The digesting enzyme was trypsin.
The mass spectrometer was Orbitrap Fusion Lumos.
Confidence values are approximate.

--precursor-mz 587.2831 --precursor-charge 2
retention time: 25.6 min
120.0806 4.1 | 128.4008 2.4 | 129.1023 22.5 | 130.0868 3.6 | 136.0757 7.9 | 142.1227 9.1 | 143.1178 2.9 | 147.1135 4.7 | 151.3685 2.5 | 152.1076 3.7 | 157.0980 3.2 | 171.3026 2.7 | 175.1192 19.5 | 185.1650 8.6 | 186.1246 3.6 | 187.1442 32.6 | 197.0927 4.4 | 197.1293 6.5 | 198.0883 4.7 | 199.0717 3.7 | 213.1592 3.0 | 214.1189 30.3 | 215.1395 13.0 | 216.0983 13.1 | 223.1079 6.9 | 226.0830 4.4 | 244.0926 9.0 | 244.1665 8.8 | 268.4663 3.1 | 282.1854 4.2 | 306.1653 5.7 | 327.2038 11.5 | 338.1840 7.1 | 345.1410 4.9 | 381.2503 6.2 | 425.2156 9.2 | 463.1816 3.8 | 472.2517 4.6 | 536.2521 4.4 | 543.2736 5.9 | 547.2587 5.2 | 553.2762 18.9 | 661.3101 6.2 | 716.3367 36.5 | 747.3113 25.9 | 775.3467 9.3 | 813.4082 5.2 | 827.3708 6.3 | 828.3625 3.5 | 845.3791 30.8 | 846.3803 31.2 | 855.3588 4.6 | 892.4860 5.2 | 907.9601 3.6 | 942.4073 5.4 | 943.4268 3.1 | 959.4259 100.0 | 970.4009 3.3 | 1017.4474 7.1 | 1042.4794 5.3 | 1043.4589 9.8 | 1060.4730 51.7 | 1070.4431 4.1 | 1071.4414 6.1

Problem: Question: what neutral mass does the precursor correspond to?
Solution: Neutral mass = 2 × (m/z − 1.00728) = 1172.552 Da.

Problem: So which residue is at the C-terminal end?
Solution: R, arginine.

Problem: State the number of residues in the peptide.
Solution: A total of 9 residues.

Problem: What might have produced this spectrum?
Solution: ITNEYQSYR 99%

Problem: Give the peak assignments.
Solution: imm. Y at 136.0757, y1 at 175.1192, a2 at 187.1442, b2-H2O at 197.1293, internal-TN-H2O at 198.0883, b2 at 215.1395, internal-TN at 216.0983, internal-NE-H2O at 226.0830, internal-NE at 244.0926, y2 at 338.1840, internal-TNE at 345.1410, y3 at 425.2156, y4-NH3 at 536.2521, y4 at 553.2762, y5 at 716.3367, y6-H2O at 827.3708, y6-NH3 at 828.3625, y6 at 845.3791, y6 iso1 at 846.3803, y7-NH3 at 942.4073, y7 at 959.4259, y8-NH3 at 1043.4589, y8 at 1060.4730